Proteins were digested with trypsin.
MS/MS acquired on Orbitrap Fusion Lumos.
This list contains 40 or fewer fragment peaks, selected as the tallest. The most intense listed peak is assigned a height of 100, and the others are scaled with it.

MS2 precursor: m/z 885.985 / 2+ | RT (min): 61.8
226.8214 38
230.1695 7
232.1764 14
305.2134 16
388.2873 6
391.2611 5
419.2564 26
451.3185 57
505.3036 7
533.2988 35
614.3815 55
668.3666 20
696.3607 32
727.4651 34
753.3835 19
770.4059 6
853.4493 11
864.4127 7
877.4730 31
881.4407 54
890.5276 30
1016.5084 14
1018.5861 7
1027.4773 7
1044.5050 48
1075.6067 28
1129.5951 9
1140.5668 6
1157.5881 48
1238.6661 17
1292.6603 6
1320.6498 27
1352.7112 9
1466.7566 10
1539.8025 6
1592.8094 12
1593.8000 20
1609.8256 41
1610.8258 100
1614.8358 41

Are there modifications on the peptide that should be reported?
Yes. Modification entry: a TMTpro tag on the N-terminus and a TMTpro tag on K9.

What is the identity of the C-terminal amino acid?
K, that is, lysine.

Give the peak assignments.
y1 +K[+304.2071] 451.3185
y2 +Y 614.3815
y3 +L 727.4651
y4 +Y 890.5276
y5 +Q 1018.5861
y6 +G 1075.6067
y7 +Y 1238.6661
y8 +N 1352.7112
b1 +[+304.2071]-N 419.2564
b2 +N 533.2988
b3 +Y 696.3607
b4 +G 753.3835
b5 +Q 881.4407
b6 +Y 1044.5050
b7 +L 1157.5881
b8 +Y 1320.6498
b5-NH3 864.4127
b6-NH3 1027.4773
b7-NH3 1140.5668
a1 391.2611
a2 505.3036
a3 668.3666
a5 853.4493
a6 1016.5084
a7 1129.5951
a8 1292.6603
precursor-NH3(2+) 877.4730
tag ion 305.2134

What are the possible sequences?
1) [+304.2071]-NNYGQYLYK[+304.2071] (confidence 0.99)

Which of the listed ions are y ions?
y1, y2, y3, y4, y5, y6, y7 and y8.

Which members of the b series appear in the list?
b1, b2, b3, b4, b5, b6, b7 and b8.

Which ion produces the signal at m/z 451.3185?
The peak at m/z 451.3185 belongs to y1, i.e. the last residue (K), charge 1+.